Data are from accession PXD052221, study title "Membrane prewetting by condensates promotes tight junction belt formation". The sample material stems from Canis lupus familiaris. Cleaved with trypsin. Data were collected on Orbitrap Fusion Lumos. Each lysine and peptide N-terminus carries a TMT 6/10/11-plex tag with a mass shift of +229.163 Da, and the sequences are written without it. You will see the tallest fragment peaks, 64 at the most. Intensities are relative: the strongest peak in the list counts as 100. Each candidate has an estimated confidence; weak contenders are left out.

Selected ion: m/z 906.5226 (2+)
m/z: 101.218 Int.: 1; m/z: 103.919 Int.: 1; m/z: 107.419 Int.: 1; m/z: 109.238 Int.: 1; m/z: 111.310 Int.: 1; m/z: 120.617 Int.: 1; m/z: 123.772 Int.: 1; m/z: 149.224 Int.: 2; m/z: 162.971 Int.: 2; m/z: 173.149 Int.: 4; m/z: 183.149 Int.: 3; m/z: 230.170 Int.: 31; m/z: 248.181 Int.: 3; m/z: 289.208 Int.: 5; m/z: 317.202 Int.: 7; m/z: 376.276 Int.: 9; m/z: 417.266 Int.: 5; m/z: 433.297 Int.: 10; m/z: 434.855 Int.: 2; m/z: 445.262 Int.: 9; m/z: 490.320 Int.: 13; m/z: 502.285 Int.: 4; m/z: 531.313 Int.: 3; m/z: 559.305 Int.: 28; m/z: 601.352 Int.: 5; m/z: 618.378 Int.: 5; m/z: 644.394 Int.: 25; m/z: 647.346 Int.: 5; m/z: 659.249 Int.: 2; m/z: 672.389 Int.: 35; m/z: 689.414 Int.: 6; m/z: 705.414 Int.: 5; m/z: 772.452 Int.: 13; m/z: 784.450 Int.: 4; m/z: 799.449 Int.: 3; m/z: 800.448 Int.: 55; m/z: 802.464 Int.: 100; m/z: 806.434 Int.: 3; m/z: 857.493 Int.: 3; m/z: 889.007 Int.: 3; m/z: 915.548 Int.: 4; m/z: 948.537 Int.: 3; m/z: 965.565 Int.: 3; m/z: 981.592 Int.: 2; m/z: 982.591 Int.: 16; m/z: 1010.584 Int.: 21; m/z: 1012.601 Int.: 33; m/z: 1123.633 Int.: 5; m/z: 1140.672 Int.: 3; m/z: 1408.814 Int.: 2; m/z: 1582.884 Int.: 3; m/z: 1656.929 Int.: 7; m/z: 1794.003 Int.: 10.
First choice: SQGGIQPIPSQGGK 99%
Cleavages seen: 13 of 13
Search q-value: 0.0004
Measured neutral mass: 1811.031 Da
Residues whose order the peaks leave open: none
Peak annotations:
- y1, 376.276
- y2, 433.297
- y3, 490.320
- y4, 618.378
- y5, 705.414
- y6, 802.464
- y7, 915.548
- y8, 1012.601
- b1, 317.202
- b2, 445.262
- b3, 502.285
- b4, 559.305
- b5, 672.389
- b6, 800.448
- b8, 1010.584
- y4-NH3, 601.352
- y6-H2O, 784.450
- y9-NH3, 1123.633
- a1, 289.208
- a2, 417.266
- a4, 531.313
- a5, 644.394
- a6, 772.452
- a8, 982.591
- intact tag, 230.170